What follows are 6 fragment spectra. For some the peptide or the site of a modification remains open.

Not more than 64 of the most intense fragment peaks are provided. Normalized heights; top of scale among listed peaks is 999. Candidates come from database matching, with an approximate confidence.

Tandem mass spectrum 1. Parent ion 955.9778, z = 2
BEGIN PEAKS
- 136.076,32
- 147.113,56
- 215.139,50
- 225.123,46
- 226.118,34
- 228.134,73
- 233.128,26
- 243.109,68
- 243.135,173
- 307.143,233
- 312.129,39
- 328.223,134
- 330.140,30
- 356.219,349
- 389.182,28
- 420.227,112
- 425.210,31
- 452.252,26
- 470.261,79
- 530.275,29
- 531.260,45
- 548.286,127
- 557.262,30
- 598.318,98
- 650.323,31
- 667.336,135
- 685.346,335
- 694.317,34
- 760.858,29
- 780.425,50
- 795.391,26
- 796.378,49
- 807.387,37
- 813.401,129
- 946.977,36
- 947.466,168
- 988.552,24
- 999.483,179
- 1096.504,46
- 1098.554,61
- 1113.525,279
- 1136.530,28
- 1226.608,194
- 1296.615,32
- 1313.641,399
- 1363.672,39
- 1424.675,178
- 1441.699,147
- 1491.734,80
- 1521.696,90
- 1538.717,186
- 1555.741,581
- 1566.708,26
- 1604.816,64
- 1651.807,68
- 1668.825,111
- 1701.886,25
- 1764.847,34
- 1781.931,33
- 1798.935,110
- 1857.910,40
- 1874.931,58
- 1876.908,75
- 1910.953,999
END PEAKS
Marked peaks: 147.113 (y1) | 215.139 (a2) | 225.123 (b2-H2O) | 228.134 (int(IN)) | 243.109 (int(NQ)) | 243.135 (b2) | 307.143 (y2) | 312.129 (int(NQS-H2O)) | 328.223 (a3) | 330.140 (int(NQS)) | 356.219 (b3) | 420.227 (y3) | 452.252 (b4-H2O) | 470.261 (b4) | 530.275 (y4-H2O) | 531.260 (y4-NH3) | 548.286 (y4) | 557.262 (y8²⁺) | 598.318 (b5) | 667.336 (b6-H2O) | 685.346 (b6) | 780.425 (b7-H2O) | 796.378 (y6-NH3) | 813.401 (y6) | 946.977 (prec-H2O²⁺) | 947.466 (prec-NH3²⁺) | 999.483 (y7) | 1096.504 (y8-NH3) | 1098.554 (b9) | 1113.525 (y8) | 1226.608 (b10) | 1296.615 (y10-NH3) | 1313.641 (y10) | 1363.672 (b11) | 1424.675 (y11-NH3) | 1441.699 (y11) | 1491.734 (b12) | 1538.717 (y12-NH3) | 1555.741 (y12) | 1604.816 (b13) | 1651.807 (y13-NH3) | 1668.825 (y13) | 1764.847 (b14) | 1910.953 (prec)
Sequence: (fo)-TLINQSLNWQHQLC(cam)K [more likely than not]; alternatively T(fo)LINQSLNWQHQLC(cam)K [less likely]
Too few site-determining ions to place the modification firmly.
Precursor neutral mass: 1909.941 Da

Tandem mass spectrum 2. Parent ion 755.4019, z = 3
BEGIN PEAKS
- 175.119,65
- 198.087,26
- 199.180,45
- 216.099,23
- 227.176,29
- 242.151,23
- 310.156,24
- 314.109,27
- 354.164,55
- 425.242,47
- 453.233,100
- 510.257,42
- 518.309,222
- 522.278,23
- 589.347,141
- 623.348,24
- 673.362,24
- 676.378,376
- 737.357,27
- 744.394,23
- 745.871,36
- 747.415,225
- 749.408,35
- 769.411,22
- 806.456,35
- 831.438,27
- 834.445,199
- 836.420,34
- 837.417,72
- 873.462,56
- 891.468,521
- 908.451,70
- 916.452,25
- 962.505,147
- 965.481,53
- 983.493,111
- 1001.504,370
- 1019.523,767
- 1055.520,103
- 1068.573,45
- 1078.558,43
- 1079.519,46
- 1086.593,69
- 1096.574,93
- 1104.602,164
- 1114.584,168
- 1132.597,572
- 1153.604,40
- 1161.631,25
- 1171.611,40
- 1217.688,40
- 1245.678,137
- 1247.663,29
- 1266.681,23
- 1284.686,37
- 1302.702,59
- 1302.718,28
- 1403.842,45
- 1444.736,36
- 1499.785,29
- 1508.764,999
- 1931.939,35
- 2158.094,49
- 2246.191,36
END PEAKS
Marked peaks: 175.119 (y1) | 198.087 (int(AGS-H2O)) | 199.180 (int(LI-CO)) | 216.099 (int(AGS)) | 227.176 (int(LI)) | 242.151 (int(IGA)) | 510.257 (b11²⁺) | 518.309 (y4) | 589.347 (y5) | 623.348 (b13²⁺) | 676.378 (y6) | 744.394 (b8) | 747.415 (y7) | 749.408 (prec-H2O³⁺) | 831.438 (b9) | 834.445 (y8) | 873.462 (y9-H2O) | 891.468 (y9) | 962.505 (y10) | 1001.504 (b11-H2O) | 1104.602 (a12) | 1114.584 (b12-H2O) | 1132.597 (b12) | 1217.688 (a13) | 1245.678 (b13) | 1284.686 (b14-H2O) | 1302.702 (b14) | 1499.785 (b17-H2O)
Sequence: ASTIGR(me)GSSTSLIGAGSASAPVFR [more likely than not]
Precursor neutral mass: 2263.184 Da

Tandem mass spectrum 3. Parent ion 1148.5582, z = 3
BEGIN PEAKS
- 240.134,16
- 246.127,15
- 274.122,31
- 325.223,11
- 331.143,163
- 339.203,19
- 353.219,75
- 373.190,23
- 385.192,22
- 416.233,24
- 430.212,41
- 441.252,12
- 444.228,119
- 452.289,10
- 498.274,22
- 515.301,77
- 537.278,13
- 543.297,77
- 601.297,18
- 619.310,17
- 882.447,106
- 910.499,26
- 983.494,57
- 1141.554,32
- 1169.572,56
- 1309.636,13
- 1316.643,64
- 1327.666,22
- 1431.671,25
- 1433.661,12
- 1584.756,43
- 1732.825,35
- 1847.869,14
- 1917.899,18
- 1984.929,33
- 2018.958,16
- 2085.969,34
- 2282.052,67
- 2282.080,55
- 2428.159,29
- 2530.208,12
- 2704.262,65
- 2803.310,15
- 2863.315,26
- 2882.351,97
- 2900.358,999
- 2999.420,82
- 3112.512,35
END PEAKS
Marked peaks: 246.127 (int(LC(cam)-CO)) | 274.122 (int(LC(cam))) | 331.143 (b3) | 373.190 (int(C(cam)LV)) | 416.233 (a4) | 444.228 (b4) | 515.301 (a5) | 537.278 (y5) | 543.297 (b5) | 619.310 (int(PVSSTF)) | 882.447 (y8) | 983.494 (y9) | 1141.554 (y20²⁺) | 1169.572 (y10) | 1316.643 (y11) | 1431.671 (y12) | 1732.825 (y15) | 1847.869 (y16) | 1984.929 (y17) | 2085.969 (y18) | 2282.080 (y20) | 2530.208 (y22) | 2704.262 (y24) | 2803.310 (y25) | 2882.351 (y26-H2O) | 3112.512 (y28)
Sequence: GLC(cam)LVPVSSTFPVTHDTTVDFWTPTFGGTFR with an M+1 precursor [almost certain]
Modified residues: carbamidomethylation on C3
Bond coverage: 17 of 30
Precursor neutral mass: 3442.653 Da (M+1 peak)

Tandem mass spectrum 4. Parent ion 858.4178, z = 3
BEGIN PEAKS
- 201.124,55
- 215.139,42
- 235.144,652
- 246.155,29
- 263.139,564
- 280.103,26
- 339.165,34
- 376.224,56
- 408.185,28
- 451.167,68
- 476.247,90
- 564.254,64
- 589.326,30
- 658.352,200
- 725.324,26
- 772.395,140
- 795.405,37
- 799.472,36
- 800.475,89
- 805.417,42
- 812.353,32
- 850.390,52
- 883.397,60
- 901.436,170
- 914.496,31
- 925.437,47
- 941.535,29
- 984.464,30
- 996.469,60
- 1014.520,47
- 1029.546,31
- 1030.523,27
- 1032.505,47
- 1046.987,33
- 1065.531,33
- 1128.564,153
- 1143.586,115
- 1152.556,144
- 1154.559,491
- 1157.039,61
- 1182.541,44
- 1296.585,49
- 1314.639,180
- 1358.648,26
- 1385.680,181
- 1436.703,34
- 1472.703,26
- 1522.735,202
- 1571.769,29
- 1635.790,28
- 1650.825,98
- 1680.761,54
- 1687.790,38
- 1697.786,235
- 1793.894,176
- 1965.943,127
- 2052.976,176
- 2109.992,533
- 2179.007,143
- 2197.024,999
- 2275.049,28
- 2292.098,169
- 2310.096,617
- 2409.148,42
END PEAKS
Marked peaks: 201.124 (int(LS)) | 215.139 (int(TL)) | 235.144 (a2) | 246.155 (y2) | 263.139 (b2) | 376.224 (b3) | 658.352 (y6) | 772.395 (y7) | 901.436 (y8) | 1014.520 (y9) | 1032.505 (b11-H2O) | 1046.987 (y20-NH3²⁺) | 1128.564 (y10) | 1314.639 (y11) | 1385.680 (y12) | 1522.735 (y13) | 1793.894 (y16) | 1965.943 (y18) | 2052.976 (y19) | 2109.992 (y20) | 2179.007 (y21-H2O) | 2197.024 (y21) | 2292.098 (y22-H2O) | 2310.096 (y22)
Sequence: YVLSGSGDGTLHAWNIENPSEVAR with an M+1 precursor [almost certain]
Modified residues: none
Bond coverage: 15 of 23
Precursor neutral mass: 2572.232 Da (M+1 peak)

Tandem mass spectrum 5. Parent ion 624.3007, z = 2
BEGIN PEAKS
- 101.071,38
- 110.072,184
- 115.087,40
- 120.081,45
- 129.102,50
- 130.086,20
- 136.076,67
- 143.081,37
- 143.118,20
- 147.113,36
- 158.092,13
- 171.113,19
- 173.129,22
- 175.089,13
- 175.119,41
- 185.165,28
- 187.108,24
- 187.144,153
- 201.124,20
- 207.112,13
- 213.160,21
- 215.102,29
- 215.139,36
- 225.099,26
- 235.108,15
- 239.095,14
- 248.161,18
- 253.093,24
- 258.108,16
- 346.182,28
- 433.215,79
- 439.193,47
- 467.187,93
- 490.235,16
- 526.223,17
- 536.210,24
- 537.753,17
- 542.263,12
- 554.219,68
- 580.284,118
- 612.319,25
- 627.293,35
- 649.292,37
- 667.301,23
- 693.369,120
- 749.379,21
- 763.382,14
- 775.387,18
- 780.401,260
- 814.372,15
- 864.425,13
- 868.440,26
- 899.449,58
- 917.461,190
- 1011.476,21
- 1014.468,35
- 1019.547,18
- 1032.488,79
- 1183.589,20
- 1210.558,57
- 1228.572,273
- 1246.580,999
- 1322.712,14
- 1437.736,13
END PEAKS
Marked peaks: 110.072 (imm. H) | 120.081 (imm. F) | 136.076 (imm. Y) | 158.092 (y1-NH3) | 175.119 (y1) | 207.112 (a2) | 235.108 (b2) | 612.319 (y5) | 749.379 (y6) | 864.425 (y7) | 1011.476 (y8)
Sequence: YAFDHGPWPR with an M+2 precursor [more likely than not]
Precursor neutral mass: 1246.587 Da (M+2 peak)

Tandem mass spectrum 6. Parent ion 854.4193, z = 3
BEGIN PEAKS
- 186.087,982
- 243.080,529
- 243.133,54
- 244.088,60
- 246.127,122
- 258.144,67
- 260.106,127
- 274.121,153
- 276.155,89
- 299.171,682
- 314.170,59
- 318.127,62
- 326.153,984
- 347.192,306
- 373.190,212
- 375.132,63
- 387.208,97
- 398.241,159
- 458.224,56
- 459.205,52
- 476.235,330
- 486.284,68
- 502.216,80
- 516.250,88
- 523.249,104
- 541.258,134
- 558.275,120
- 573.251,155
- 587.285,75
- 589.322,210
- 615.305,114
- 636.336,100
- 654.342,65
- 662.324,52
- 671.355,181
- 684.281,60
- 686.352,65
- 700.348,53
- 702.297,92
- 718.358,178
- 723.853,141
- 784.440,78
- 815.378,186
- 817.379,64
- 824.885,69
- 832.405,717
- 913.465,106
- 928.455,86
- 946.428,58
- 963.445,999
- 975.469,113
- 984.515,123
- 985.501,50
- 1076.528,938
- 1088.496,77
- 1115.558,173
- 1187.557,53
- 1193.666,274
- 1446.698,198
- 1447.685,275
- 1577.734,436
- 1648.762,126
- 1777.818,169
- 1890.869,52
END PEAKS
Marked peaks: 186.087 (b2) | 243.133 (int(IE)) | 246.127 (int(C(cam)I-CO)) | 258.144 (y2-H2O) | 260.106 (int(VC(cam))) | 274.121 (int(C(cam)I)) | 276.155 (y2) | 299.171 (b3) | 314.170 (int(IEA)) | 347.192 (y3) | 373.190 (int(IVC(cam))) | 375.132 (int(MNE)) | 387.208 (int(C(cam)II)) | 398.241 (b4) | 458.224 (y4-H2O) | 459.205 (y4-NH3) | 476.235 (y4) | 502.216 (int(M(ox)K(bio))) | 516.250 (int(C(cam)IIE)) | 558.275 (b5) | 573.251 (int(AM(ox)K(bio))) | 589.322 (y5) | 671.355 (b6) | 700.348 (y6-H2O) | 702.297 (int(EAM(ox)K(bio))) | 718.358 (y6) | 784.440 (b7) | 815.378 (y7-NH3) | 824.885 (y12²⁺) | 832.405 (y7) | 946.428 (y8-NH3) | 963.445 (y8) | 984.515 (b9) | 1076.528 (y9) | 1577.734 (y11) | 1648.762 (y12) | 1777.818 (y13)
Sequence: GQIVC(cam)IIEAM(ox)K(bio)LMNEIEAEK [highly likely]
Modified residues: carbamidomethylation on C5, oxidation on M10 and biotinylation on K11
Mass error: -1.9 ppm
Bond coverage: 16 of 19
Precursor neutral mass: 2560.236 Da

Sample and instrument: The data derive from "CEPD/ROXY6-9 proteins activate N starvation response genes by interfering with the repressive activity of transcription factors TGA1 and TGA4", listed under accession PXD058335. Sample organism: Arabidopsis thaliana. Digestion of the proteins employed trypsin. Acquisition was done on Q Exactive HF. Multiply charged fragments may be listed at their singly charged m/z, since the data were charge-deconvoluted.